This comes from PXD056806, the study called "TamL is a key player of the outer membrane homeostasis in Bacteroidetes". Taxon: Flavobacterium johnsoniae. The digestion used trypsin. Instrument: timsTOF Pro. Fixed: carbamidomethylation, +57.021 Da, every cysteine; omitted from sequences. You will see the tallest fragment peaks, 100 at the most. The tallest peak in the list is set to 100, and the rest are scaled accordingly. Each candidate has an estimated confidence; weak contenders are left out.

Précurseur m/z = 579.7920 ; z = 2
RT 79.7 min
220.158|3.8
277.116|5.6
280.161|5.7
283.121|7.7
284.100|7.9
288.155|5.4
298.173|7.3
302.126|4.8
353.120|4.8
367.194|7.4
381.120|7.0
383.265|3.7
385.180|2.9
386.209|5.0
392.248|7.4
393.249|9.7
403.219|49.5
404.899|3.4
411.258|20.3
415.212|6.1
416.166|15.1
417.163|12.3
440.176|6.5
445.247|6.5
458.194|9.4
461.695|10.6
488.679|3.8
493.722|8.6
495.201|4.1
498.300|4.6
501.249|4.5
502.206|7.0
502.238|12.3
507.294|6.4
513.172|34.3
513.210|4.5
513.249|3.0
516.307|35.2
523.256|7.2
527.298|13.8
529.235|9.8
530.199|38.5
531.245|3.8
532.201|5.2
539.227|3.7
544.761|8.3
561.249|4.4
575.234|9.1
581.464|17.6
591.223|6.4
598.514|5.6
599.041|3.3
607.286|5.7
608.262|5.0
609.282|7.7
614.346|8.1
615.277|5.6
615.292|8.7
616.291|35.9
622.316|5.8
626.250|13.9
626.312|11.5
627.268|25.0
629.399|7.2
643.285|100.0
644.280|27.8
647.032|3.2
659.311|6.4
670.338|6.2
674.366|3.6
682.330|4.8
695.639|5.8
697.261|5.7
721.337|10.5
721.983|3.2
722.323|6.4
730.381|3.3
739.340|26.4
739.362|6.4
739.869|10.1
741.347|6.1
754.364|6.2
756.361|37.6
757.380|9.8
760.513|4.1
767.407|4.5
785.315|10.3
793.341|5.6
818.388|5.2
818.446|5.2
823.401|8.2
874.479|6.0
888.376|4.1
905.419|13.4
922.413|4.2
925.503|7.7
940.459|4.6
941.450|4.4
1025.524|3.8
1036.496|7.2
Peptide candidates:
* DNWNILPSLS (0.60)
Measured neutral mass: 1157.569 Da
Annotation: y4 at 403.22, y5 at 516.31, y6 at 629.40, b4 at 530.20, b5 at 643.29, b6 at 756.36, b8 at 940.46, y3-H2O at 288.16, y5-H2O at 498.30, y9-H2O at 1025.52, b4-NH3 at 513.17, b5-NH3 at 626.25, b6-NH3 at 739.34, b9-NH3 at 1036.50, a4 at 502.21, a5 at 615.29, internal-ILPS at 411.26, internal-WNIL at 527.30